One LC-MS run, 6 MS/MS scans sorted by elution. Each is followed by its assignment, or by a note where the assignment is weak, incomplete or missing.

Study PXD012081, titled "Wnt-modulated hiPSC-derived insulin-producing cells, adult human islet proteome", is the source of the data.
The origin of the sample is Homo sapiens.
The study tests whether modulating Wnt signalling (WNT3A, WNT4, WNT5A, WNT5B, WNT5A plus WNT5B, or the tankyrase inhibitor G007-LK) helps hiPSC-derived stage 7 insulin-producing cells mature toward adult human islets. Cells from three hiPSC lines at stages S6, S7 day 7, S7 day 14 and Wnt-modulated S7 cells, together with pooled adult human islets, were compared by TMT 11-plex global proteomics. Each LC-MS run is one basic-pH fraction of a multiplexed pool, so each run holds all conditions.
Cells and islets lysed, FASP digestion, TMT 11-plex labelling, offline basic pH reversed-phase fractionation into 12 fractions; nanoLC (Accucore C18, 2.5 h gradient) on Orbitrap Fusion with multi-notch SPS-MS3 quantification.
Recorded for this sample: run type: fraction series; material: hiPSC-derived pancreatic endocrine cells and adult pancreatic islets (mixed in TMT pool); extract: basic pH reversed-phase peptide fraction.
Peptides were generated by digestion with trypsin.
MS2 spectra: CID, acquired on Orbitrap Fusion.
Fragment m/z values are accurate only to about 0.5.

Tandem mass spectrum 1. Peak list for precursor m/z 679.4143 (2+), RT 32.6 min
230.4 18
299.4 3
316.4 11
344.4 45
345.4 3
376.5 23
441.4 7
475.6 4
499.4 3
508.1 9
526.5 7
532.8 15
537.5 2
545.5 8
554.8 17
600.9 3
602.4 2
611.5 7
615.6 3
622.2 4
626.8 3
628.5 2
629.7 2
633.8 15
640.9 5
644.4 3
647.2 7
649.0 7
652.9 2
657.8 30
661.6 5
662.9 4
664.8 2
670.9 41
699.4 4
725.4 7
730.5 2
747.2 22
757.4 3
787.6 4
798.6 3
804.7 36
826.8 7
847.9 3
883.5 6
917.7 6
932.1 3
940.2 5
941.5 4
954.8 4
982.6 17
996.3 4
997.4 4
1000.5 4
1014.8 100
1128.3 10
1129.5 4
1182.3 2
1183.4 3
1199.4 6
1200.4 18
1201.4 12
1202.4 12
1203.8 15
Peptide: [TMT6plex]-NPIGNTGVK[TMT6plex]
Confidence in the match: 99%
Annotated peaks:
230.4 18 unassigned
299.4 3 unassigned
316.4 11 a1
344.4 45 b1
345.4 3 unassigned
376.5 23 y1
441.4 7 b2
475.6 4 y2
499.4 3 unassigned
508.1 9 y8 2+
526.5 7 a3
532.8 15 y3
537.5 2 b3-NH3
545.5 8 unassigned
554.8 17 b3
600.9 3 unassigned
602.4 2 unassigned
611.5 7 b4
615.6 3 y4-H2O
622.2 4 unassigned
626.8 3 unassigned
628.5 2 unassigned
629.7 2 unassigned
633.8 15 y4
640.9 5 unassigned
644.4 3 unassigned
647.2 7 unassigned
649.0 7 unassigned
652.9 2 unassigned
657.8 30 unassigned
661.6 5 unassigned
662.9 4 unassigned
664.8 2 unassigned
670.9 41 unassigned
699.4 4 unassigned
725.4 7 unassigned
730.5 2 unassigned
747.2 22 unassigned
757.4 3 unassigned
787.6 4 y6-NH3
798.6 3 unassigned
804.7 36 y6
826.8 7 b6
847.9 3 unassigned
883.5 6 b7
917.7 6 y7
932.1 3 unassigned
940.2 5 unassigned
941.5 4 unassigned
954.8 4 a8
982.6 17 b8
996.3 4 unassigned
997.4 4 unassigned
1000.5 4 unassigned
1014.8 100 y8
1128.3 10 unassigned
1129.5 4 unassigned
1182.3 2 unassigned
1183.4 3 unassigned
1199.4 6 unassigned
1200.4 18 unassigned
1201.4 12 unassigned
1202.4 12 unassigned
1203.8 15 unassigned

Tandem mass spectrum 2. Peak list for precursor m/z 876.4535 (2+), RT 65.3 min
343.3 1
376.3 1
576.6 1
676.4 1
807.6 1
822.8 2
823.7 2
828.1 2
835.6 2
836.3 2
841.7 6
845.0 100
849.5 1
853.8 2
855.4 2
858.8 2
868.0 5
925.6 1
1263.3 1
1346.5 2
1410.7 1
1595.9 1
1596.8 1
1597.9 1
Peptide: [TMT6plex]-IM[Oxidation]GGASANEMLLSGR
Confidence in the match: 55%
Other contenders: [TMT6plex]-IMGGASANEM[Oxidation]LLSGR (5%)
Too few site-determining ions to place the modification firmly.
Annotated peaks, taking the likeliest candidate:
343.3 1 unassigned
376.3 1 unassigned
576.6 1 unassigned
676.4 1 y6
807.6 1 unassigned
822.8 2 unassigned
823.7 2 unassigned
828.1 2 unassigned
835.6 2 unassigned
836.3 2 unassigned
841.7 6 unassigned
845.0 100 unassigned
849.5 1 unassigned
853.8 2 unassigned
855.4 2 unassigned
858.8 2 unassigned
868.0 5 unassigned
925.6 1 unassigned
1263.3 1 unassigned
1346.5 2 unassigned
1410.7 1 unassigned
1595.9 1 unassigned
1596.8 1 unassigned
1597.9 1 unassigned

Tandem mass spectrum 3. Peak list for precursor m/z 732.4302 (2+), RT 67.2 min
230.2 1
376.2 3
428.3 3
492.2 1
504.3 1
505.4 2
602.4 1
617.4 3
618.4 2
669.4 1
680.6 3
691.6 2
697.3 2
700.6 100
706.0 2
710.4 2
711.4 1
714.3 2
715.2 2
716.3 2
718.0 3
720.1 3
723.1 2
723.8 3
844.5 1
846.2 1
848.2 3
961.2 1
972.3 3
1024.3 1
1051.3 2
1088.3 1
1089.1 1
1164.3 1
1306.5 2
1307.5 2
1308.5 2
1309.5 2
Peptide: [TMT6plex]-M[Oxidation]DQLLLEK[TMT6plex]
Confidence in the match: 90%
Annotated peaks:
230.2 1 unassigned
376.2 3 y1
428.3 3 unassigned
492.2 1 unassigned
504.3 1 unassigned
505.4 2 y2
602.4 1 unassigned
617.4 3 unassigned
618.4 2 unassigned
669.4 1 unassigned
680.6 3 unassigned
691.6 2 unassigned
697.3 2 unassigned
700.6 100 unassigned
706.0 2 unassigned
710.4 2 unassigned
711.4 1 unassigned
714.3 2 unassigned
715.2 2 b4-H2O
716.3 2 unassigned
718.0 3 unassigned
720.1 3 unassigned
723.1 2 unassigned
723.8 3 unassigned
844.5 1 unassigned
846.2 1 unassigned
848.2 3 unassigned
961.2 1 unassigned
972.3 3 unassigned
1024.3 1 unassigned
1051.3 2 unassigned
1088.3 1 unassigned
1089.1 1 unassigned
1164.3 1 unassigned
1306.5 2 unassigned
1307.5 2 unassigned
1308.5 2 unassigned
1309.5 2 unassigned

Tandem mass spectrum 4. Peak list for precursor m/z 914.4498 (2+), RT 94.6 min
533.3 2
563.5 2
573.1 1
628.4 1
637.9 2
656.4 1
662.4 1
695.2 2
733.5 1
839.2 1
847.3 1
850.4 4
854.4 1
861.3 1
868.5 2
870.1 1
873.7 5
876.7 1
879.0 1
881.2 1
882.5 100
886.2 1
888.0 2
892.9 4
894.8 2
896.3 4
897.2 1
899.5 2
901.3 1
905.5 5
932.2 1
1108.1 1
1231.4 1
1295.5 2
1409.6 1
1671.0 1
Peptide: [TMT6plex]-AQNIM[Oxidation]ESFENPFR
Confidence in the match: 90%
Annotated peaks:
533.3 2 y4
563.5 2 unassigned
573.1 1 unassigned
628.4 1 unassigned
637.9 2 unassigned
656.4 1 b4
662.4 1 y5
695.2 2 unassigned
733.5 1 unassigned
839.2 1 unassigned
847.3 1 unassigned
850.4 4 unassigned
854.4 1 unassigned
861.3 1 unassigned
868.5 2 unassigned
870.1 1 unassigned
873.7 5 unassigned
876.7 1 unassigned
879.0 1 unassigned
881.2 1 unassigned
882.5 100 unassigned
886.2 1 unassigned
888.0 2 unassigned
892.9 4 unassigned
894.8 2 unassigned
896.3 4 y7
897.2 1 y7 iso1
899.5 2 unassigned
901.3 1 unassigned
905.5 5 precursor-H2O 2+
932.2 1 unassigned
1108.1 1 unassigned
1231.4 1 unassigned
1295.5 2 unassigned
1409.6 1 unassigned
1671.0 1 unassigned

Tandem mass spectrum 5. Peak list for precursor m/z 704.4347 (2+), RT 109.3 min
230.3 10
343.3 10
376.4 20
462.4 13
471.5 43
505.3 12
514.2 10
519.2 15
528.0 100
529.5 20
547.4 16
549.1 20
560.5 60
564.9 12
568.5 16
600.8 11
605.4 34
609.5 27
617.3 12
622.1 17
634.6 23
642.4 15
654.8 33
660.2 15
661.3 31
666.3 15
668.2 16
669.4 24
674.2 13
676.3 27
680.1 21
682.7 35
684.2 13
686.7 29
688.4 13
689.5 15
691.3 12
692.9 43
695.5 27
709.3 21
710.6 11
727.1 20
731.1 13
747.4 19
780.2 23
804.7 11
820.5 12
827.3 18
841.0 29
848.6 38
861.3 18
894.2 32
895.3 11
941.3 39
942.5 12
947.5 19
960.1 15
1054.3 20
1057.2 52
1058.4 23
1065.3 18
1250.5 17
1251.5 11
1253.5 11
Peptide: [TMT6plex]-LGFSLTPSK[TMT6plex]
Confidence in the match: 99%
Annotated peaks:
230.3 10 unassigned
343.3 10 b1
376.4 20 y1
462.4 13 unassigned
471.5 43 unassigned
505.3 12 unassigned
514.2 10 unassigned
519.2 15 unassigned
528.0 100 unassigned
529.5 20 b3-H2O
547.4 16 b3
549.1 20 unassigned
560.5 60 y3
564.9 12 unassigned
568.5 16 unassigned
600.8 11 unassigned
605.4 34 unassigned
609.5 27 unassigned
617.3 12 unassigned
622.1 17 unassigned
634.6 23 b4
642.4 15 unassigned
654.8 33 unassigned
660.2 15 unassigned
661.3 31 y4
666.3 15 unassigned
668.2 16 unassigned
669.4 24 unassigned
674.2 13 unassigned
676.3 27 unassigned
680.1 21 unassigned
682.7 35 unassigned
684.2 13 unassigned
686.7 29 unassigned
688.4 13 unassigned
689.5 15 unassigned
691.3 12 unassigned
692.9 43 unassigned
695.5 27 precursor-H2O 2+
709.3 21 unassigned
710.6 11 unassigned
727.1 20 unassigned
731.1 13 unassigned
747.4 19 b5
780.2 23 unassigned
804.7 11 unassigned
820.5 12 unassigned
827.3 18 unassigned
841.0 29 unassigned
848.6 38 b6
861.3 18 unassigned
894.2 32 unassigned
895.3 11 unassigned
941.3 39 unassigned
942.5 12 unassigned
947.5 19 unassigned
960.1 15 unassigned
1054.3 20 unassigned
1057.2 52 unassigned
1058.4 23 unassigned
1065.3 18 unassigned
1250.5 17 unassigned
1251.5 11 unassigned
1253.5 11 unassigned

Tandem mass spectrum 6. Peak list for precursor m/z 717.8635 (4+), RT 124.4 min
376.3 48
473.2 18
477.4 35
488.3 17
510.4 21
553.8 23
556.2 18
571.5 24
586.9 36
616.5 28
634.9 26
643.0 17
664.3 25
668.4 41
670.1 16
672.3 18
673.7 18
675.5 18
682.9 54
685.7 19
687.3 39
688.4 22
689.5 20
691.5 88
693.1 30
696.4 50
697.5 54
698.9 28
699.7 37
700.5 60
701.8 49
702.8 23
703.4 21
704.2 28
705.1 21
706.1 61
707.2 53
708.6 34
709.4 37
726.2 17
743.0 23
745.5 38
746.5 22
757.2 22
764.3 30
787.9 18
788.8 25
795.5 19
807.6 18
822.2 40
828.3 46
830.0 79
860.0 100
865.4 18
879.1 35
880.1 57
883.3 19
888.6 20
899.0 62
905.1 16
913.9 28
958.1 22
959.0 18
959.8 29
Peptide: [TMT6plex]-VHTVM[Oxidation]TLEQQDMVC[Carbamidomethyl]YTAQTLVR
Confidence in the match: 70%
Other contenders: [TMT6plex]-VHTVMTLEQQDM[Oxidation]VC[Carbamidomethyl]YTAQTLVR (20%)
Too few site-determining ions to place the modification firmly.
Annotated peaks, taking the likeliest candidate:
376.3 48 unassigned
473.2 18 unassigned
477.4 35 unassigned
488.3 17 y4
510.4 21 unassigned
553.8 23 unassigned
556.2 18 unassigned
571.5 24 unassigned
586.9 36 unassigned
616.5 28 y5
634.9 26 unassigned
643.0 17 b9 2+
664.3 25 unassigned
668.4 41 unassigned
670.1 16 unassigned
672.3 18 unassigned
673.7 18 unassigned
675.5 18 unassigned
682.9 54 unassigned
685.7 19 unassigned
687.3 39 y6
688.4 22 y6 iso1
689.5 20 unassigned
691.5 88 unassigned
693.1 30 unassigned
696.4 50 unassigned
697.5 54 unassigned
698.9 28 unassigned
699.7 37 unassigned
700.5 60 unassigned
701.8 49 unassigned
702.8 23 unassigned
703.4 21 unassigned
704.2 28 unassigned
705.1 21 unassigned
706.1 61 unassigned
707.2 53 unassigned
708.6 34 unassigned
709.4 37 unassigned
726.2 17 unassigned
743.0 23 unassigned
745.5 38 unassigned
746.5 22 unassigned
757.2 22 unassigned
764.3 30 b11 2+
787.9 18 unassigned
788.8 25 unassigned
795.5 19 b5-H2O
807.6 18 unassigned
822.2 40 unassigned
828.3 46 unassigned
830.0 79 b12 2+
860.0 100 unassigned
865.4 18 unassigned
879.1 35 unassigned
880.1 57 unassigned
883.3 19 unassigned
888.6 20 unassigned
899.0 62 unassigned
905.1 16 unassigned
913.9 28 unassigned
958.1 22 unassigned
959.0 18 unassigned
959.8 29 b14 2+